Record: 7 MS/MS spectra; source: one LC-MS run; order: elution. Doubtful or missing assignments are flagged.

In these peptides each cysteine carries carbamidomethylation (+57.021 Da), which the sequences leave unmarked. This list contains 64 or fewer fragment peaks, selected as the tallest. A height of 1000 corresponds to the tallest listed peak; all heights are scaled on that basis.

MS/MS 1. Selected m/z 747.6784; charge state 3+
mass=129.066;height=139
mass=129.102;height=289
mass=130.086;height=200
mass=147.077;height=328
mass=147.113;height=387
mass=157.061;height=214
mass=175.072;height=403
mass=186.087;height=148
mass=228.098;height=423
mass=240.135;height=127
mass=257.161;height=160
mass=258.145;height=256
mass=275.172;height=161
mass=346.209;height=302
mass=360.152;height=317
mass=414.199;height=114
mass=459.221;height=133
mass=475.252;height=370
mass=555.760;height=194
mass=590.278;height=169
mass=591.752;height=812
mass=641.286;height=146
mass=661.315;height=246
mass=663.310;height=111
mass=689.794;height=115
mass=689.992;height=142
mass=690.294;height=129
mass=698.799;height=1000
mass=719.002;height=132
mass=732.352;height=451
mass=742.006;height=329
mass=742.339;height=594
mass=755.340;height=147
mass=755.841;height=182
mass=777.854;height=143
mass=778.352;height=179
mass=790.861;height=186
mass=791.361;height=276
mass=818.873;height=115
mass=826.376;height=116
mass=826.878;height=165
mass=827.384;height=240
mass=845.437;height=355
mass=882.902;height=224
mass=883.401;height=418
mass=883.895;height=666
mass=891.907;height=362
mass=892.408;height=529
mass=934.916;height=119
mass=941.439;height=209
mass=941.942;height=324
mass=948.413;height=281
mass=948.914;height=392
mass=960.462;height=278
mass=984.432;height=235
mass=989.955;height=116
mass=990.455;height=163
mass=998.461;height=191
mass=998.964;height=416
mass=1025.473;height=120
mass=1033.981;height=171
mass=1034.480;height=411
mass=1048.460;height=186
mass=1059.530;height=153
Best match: SSANVEVLTQDVDIAADEAQK and a calcium ion in place of two protons (+37.947 Da), position not fixed by the fragments (probable)
Fragment annotation: y16-17^2+i at 883.895 | parent-17^3+i at 742.339 | y16^2+i at 892.408 | y7 at 732.352 | b3-18 at 228.098 | y16-17^2 at 883.401 | y18^2+i at 998.964 | y19^2+i at 1034.480 | b2 at 175.072 | y1 at 147.113 | y4 at 475.252 | y16^2 at 891.907 | y8 at 845.437 | parent-17^3 at 742.006 | a2 at 147.077 | y17^2+i at 941.942 | b4 at 360.152 | y3 at 346.209 | y1-18 at 129.102 | y9 at 960.462 | y2-17 at 258.145 | y6 at 661.315 | y15^2 at 827.384 | y16-18^2 at 882.902 | b2-18 at 157.061 | y17^2 at 941.439 | y1-17 at 130.086 | y18^2 at 998.461 | y14^2+i at 778.352 | y19^2 at 1033.981 | y5 at 590.278 | y18-17^2+i at 990.455 | y2 at 275.172 | y2-18 at 257.161 | y10 at 1059.530 | AN internal at 186.087 | y14^2 at 777.854 | b5 at 459.221 | y19-17^2 at 1025.473 | y18-17^2 at 989.955 | y15-17^2 at 818.873 | ANVE internal at 414.199

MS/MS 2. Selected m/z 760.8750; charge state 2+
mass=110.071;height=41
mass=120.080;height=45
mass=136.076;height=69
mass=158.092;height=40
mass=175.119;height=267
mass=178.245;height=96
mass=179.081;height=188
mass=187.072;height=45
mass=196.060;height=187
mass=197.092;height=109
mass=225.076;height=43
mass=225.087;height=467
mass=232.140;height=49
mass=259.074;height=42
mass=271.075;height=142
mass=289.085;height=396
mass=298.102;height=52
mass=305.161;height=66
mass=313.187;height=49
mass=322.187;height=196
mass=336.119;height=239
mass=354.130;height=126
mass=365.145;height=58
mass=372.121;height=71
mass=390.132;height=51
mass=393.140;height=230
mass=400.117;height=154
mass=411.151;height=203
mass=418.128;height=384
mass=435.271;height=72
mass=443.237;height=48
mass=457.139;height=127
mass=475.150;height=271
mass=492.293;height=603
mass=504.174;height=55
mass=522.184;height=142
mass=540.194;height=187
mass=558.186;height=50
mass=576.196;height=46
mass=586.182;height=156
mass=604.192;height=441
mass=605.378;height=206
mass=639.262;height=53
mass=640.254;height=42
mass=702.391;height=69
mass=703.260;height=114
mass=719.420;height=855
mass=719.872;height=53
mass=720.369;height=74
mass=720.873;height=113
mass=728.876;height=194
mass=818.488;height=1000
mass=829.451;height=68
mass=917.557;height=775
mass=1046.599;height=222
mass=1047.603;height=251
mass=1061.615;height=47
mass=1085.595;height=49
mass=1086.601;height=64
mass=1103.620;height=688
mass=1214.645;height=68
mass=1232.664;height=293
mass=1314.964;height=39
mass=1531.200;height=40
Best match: (+27.99)-EMEGEVVNIGLFR (favoured)
Fragment annotation: y7 at 818.488 | y6 at 719.420 | y8 at 917.557 | y10 at 1103.620 | y4 at 492.293 | b5 at 604.192 | b2 at 289.085 | b3 at 418.128 | y11 at 1232.664 | b4 at 475.150 | y1 at 175.119 | y9+i at 1047.603 | y9 at 1046.599 | y5 at 605.378 | y2 at 322.187 | b5-18 at 586.182 | b3-18 at 400.117 | b2-18 at 271.075 | b4-18 at 457.139 | b6 at 703.260 | y3 at 435.271 | y6-17 at 702.391 | y11-18 at 1214.645 | y2-17 at 305.161 | y10-17 at 1086.601 | a3 at 390.132 | VVN internal at 313.187 | a5 at 576.196 | imm(F) at 120.080 | EG internal at 187.072 | y1-17 at 158.092

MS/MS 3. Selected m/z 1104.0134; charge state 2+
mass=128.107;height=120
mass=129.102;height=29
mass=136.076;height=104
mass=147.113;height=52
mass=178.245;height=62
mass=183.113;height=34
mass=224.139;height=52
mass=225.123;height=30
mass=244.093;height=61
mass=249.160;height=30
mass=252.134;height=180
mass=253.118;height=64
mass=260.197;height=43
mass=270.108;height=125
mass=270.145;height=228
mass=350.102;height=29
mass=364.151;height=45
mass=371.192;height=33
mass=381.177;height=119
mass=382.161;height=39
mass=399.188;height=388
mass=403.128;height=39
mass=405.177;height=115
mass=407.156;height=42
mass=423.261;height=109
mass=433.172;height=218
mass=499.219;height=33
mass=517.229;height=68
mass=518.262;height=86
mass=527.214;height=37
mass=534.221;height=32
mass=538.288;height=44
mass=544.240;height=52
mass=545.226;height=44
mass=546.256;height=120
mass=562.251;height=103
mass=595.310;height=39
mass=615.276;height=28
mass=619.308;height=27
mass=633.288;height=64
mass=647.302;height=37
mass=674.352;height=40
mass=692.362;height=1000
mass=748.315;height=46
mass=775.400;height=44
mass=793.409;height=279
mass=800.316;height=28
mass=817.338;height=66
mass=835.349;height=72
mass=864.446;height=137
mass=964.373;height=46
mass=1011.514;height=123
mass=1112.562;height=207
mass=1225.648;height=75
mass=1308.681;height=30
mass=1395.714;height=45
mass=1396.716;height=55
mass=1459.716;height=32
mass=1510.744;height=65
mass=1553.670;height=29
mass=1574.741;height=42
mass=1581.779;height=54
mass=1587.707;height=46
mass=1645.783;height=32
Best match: (+42.01)-LNEYADSM(+15.99)ITFATPGDYIK (uncertain)
Fragment annotation: y6 at 692.362 | b3 at 399.188 | y7 at 793.409 | b2 at 270.145 | PGDY internal at 433.172 | y10 at 1112.562 | b2-18 at 252.134 | y8 at 864.446 | PGD internal at 270.108 | y9 at 1011.514 | PGDYI internal at 546.256 | a1 at 128.107 | b3-18 at 381.177 | y3 at 423.261 | imm(Y) at 136.076 | b4 at 562.251 | y11 at 1225.648 | b7 at 835.349 | b7-18 at 817.338 | y14-64 at 1510.744 | b2-17 at 253.118 | b5 at 633.288 | NE internal at 244.093 | y13-64+i at 1396.716 | y15-64 at 1581.779 | b4-18 at 544.240 | y1 at 147.113 | b8-18 at 964.373 | b6 at 748.315 | EYA internal at 364.151 | y13-64 at 1395.714 | y4 at 538.288 | y7-18 at 775.400 | b4-17 at 545.226 | y2 at 260.197 | y14 at 1574.741 | NEY internal at 407.156 | y6-18 at 674.352 | b3-17 at 382.161 | y5 at 595.310 | a3 at 371.192 | y13 at 1459.716 | y15 at 1645.783 | y12-64 at 1308.681 | DSM(+15.99) internal at 350.102 | y1-18 at 129.102 | b5-18 at 615.276

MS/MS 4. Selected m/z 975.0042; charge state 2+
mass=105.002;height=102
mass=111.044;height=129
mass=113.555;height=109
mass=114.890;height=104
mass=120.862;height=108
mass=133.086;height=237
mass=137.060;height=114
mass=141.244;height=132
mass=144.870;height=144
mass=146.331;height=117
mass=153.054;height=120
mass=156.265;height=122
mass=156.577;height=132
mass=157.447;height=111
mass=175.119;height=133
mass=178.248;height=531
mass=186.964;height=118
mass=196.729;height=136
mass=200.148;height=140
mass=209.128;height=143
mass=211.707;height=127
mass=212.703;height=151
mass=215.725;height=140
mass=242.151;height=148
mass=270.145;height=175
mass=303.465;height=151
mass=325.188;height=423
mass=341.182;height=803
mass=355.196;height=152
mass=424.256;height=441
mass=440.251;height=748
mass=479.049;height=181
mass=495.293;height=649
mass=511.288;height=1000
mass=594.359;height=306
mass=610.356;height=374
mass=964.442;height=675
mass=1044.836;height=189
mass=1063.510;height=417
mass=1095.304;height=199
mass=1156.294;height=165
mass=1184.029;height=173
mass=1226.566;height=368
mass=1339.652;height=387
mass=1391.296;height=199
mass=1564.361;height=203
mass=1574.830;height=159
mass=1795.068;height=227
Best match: (+42.01)-LAGGVAVLYVGANSEVEMK (uncertain)
Fragment annotation: b6 at 511.288 | b4 at 341.182 | b5 at 440.251 | y9 at 964.442 | y10 at 1063.510 | y12 at 1339.652 | b7 at 610.356 | y11 at 1226.566 | b2-18 at 209.128

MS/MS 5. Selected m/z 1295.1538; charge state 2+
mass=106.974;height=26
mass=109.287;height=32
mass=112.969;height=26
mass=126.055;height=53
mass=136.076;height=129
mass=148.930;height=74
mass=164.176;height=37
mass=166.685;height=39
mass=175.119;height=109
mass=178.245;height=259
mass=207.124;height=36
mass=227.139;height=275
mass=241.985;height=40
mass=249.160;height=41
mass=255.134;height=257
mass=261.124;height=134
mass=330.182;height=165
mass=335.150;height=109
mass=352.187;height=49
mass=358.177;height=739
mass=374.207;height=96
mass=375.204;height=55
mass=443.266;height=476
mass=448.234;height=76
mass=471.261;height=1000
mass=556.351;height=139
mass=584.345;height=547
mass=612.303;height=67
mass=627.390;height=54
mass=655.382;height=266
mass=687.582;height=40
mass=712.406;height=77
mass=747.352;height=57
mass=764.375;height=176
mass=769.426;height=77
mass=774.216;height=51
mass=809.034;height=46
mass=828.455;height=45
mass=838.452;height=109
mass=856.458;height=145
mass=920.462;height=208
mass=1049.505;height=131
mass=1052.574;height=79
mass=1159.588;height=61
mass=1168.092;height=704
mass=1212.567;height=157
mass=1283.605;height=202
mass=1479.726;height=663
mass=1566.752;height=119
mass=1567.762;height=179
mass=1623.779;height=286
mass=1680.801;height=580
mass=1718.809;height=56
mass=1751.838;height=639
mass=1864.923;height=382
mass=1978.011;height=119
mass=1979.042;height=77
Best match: (+26.02)-DIPPYIIAGGSPVAYEGVNTTICR (uncertain)
Fragment annotation: IPPY internal at 471.261 | PPY internal at 358.177 | y22^2 at 1168.092 | y13 at 1479.726 | y17 at 1751.838 | y16 at 1680.801 | PPYII internal at 584.345 | y18 at 1864.923 | y15 at 1623.779 | a2 at 227.139 | PPYIIA internal at 655.382 | b2 at 255.134 | y8 at 920.462 | y11 at 1283.605 | y14+i at 1567.762 | y6 at 764.375 | y10 at 1212.567 | PY internal at 261.124 | y9 at 1049.505 | imm(Y) at 136.076 | y19 at 1978.011 | y14 at 1566.752 | y1 at 175.119 | y2 at 335.150 | PYI internal at 374.207 | y3 at 448.234 | b5 at 612.303 | y22-17^2 at 1159.588 | y6-17 at 747.352 | b3 at 352.187

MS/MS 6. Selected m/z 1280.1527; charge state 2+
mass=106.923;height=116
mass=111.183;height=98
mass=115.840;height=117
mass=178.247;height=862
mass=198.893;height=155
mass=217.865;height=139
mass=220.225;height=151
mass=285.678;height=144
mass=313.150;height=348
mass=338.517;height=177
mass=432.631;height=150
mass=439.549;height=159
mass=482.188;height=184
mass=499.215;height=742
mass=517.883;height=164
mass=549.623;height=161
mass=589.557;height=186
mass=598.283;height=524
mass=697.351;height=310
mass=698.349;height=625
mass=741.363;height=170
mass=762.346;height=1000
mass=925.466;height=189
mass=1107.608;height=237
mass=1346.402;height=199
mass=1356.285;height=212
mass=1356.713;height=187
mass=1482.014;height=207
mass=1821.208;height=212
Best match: (+26.02)-QSAADVVLDITPTAIYLPQM(+15.99)GGEK (uncertain)
Fragment annotation: y7 at 762.346 | b5 at 499.215 | y7-64 at 698.349 | b6 at 598.283 | b3 at 313.150 | b7 at 697.351 | b9 at 925.466 | y13-64 at 1356.713 | b5-17 at 482.188

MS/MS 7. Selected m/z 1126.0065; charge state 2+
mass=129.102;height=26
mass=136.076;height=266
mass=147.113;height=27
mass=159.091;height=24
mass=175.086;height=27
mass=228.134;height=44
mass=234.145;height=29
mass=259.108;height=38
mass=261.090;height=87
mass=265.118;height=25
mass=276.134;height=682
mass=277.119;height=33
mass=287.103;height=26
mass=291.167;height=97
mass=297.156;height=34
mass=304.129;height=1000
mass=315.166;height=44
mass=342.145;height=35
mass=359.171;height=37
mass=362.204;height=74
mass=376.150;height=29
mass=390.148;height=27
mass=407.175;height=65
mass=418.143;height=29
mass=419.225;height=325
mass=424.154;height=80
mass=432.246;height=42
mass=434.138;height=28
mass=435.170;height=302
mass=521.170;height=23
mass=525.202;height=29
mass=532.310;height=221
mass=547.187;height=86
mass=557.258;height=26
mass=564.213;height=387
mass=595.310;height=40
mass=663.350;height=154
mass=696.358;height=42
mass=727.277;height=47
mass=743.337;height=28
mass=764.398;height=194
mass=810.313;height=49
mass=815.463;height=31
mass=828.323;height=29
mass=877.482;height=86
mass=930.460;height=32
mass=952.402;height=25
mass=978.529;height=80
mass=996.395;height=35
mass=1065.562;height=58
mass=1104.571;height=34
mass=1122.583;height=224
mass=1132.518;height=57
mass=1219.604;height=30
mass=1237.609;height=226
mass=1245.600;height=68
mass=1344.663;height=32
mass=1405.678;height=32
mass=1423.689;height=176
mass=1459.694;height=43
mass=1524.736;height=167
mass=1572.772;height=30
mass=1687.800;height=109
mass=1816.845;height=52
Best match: (+26.02)-NYMEYTWDGSTLTMLGAGSK (favoured)
Fragment annotation: b2 at 304.129 | a2 at 276.134 | b4 at 564.213 | y5 at 419.225 | b3 at 435.170 | imm(Y) at 136.076 | y13 at 1237.609 | y12 at 1122.583 | y6 at 532.310 | y8 at 764.398 | y14 at 1423.689 | y15 at 1524.736 | y7 at 663.350 | y16 at 1687.800 | y3 at 291.167 | ME internal at 261.090 | y9 at 877.482 | b4-17 at 547.187 | y10 at 978.529 | YME internal at 424.154 | y4 at 362.204 | a3 at 407.175 | y11 at 1065.562 | y17 at 1816.845 | b6-18 at 810.313 | b5 at 727.277 | b7-18 at 996.395 | y12-18 at 1104.571 | y14-18 at 1405.678 | y13-18 at 1219.604 | b3-17 at 418.143 | b6 at 828.323 | y2 at 234.145 | MEYT internal at 525.202 | y1 at 147.113 | b2-17 at 287.103 | y1-18 at 129.102 | YT internal at 265.118 | imm(W) at 159.091

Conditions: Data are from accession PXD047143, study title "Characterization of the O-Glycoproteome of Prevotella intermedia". The sample material stems from Prevotella intermedia ATCC 25611 = DSM 20706. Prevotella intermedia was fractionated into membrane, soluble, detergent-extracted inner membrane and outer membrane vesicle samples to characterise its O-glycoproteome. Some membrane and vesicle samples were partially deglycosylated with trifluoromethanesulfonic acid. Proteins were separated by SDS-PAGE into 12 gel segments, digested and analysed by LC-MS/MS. Sample conditions: strain: ATCC 25611. Digestion: trypsin. Which instrument? Orbitrap Fusion Lumos.